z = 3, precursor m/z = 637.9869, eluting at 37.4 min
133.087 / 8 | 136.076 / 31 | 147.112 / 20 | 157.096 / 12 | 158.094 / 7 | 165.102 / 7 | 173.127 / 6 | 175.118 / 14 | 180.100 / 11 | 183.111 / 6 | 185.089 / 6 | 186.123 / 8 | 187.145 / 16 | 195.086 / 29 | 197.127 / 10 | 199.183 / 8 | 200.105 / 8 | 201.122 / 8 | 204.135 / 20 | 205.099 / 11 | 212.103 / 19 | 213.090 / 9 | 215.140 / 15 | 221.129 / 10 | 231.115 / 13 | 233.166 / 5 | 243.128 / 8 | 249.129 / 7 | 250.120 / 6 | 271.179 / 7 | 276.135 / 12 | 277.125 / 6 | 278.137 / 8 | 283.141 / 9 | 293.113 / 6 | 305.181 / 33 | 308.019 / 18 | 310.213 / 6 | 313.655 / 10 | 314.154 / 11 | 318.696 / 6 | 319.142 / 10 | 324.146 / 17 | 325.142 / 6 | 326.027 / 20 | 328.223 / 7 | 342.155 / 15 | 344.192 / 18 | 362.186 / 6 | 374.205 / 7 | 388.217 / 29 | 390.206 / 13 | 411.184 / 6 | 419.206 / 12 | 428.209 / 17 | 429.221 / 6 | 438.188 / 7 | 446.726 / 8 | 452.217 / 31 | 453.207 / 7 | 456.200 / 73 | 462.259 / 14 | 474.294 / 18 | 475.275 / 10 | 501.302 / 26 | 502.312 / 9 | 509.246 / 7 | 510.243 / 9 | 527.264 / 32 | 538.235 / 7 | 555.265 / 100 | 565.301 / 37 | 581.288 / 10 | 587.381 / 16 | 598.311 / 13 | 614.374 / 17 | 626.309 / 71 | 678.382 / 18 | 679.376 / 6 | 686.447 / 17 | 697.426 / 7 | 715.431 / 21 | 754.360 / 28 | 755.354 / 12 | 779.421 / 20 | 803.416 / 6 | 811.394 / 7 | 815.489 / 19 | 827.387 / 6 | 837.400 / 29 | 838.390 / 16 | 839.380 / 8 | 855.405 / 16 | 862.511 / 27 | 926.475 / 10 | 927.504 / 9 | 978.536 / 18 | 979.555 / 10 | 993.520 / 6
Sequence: HGFNVAQTMFTLLM[Oxidation]TGK (0.99)
PTMs: oxidation on M14; Formula: C85H134N22O24S2; Theoretical neutral mass: 1910.9383 Da; Precursor mass error: +0.3 ppm; Explained intensity: 53%; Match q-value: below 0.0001; Protein match: Rod cGMP-specific 3',5'-cyclic phosphodiesterase subunit beta (Pde6b, P23440); Residues: 561-577; Measured neutral mass: 1910.939 Da
Explained peaks:
y1	147.112
y2-H2O	186.123
int. TL-CO	187.145
b2	195.086
int. TL-H2O	197.127
y2	204.135
int. TL	215.140
b5 2+	278.137
y3	305.181
int. TLL-H2O	310.213
b6 2+	313.655
int. GFN	319.142
b3-H2O	324.146
int. TLL	328.223
b3	342.155
y4-CH4SO	388.217
b8-H2O 2+	419.206
b8 2+	428.209
b4-H2O	438.188
y4	452.217
b4	456.200
y5-CH4SO	501.302
b5-NH3	538.235
b5	555.265
y5	565.301
a6	598.311
b6	626.309
y6	678.382
y7-CH4SO	715.431
b7	754.360
y7	779.421
b8-H2O	837.400
b8-NH3	838.390
b8	855.405

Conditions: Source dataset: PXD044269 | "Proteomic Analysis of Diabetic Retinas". The sample was sourced from Mus musculus. Conditions of this sample: strain: C57BL/6J; material: retina; extract: global proteome (no glycan enrichment). Enzyme: trypsin. Instrument of acquisition: LTQ Orbitrap Velos.